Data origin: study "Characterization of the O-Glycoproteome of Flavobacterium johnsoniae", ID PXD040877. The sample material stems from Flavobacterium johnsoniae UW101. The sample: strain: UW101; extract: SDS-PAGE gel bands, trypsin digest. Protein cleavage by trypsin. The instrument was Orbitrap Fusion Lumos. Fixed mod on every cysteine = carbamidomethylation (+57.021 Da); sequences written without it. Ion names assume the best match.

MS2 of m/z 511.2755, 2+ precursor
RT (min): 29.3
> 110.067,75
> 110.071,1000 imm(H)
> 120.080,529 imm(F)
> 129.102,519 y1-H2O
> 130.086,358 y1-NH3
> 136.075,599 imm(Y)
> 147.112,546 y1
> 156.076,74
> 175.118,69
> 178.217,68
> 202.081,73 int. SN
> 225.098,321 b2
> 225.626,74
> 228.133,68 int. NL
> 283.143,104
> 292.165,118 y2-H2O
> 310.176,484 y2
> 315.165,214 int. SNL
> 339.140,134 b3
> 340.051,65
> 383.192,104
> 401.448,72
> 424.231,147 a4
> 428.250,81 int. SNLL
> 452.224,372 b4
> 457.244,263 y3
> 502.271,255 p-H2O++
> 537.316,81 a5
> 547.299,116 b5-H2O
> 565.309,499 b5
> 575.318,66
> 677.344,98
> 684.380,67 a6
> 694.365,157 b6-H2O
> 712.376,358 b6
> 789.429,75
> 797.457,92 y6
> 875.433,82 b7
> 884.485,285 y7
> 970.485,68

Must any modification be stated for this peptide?
Negative.

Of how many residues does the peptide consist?
The peptide has 8 residues.

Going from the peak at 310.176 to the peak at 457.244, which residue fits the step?
The distance between the peaks is 147.068, which fits the residue mass of phenylalanine (F), 147.068.

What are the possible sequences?
HSNLLFYK
Probability correct: 0.99

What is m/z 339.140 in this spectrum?
At m/z 339.140: b3, corresponding to the first 3 residues (HSN), charge 1+.

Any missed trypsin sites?
No.

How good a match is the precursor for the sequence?
We calculate m/z 511.2769, so the error is -2.8 ppm.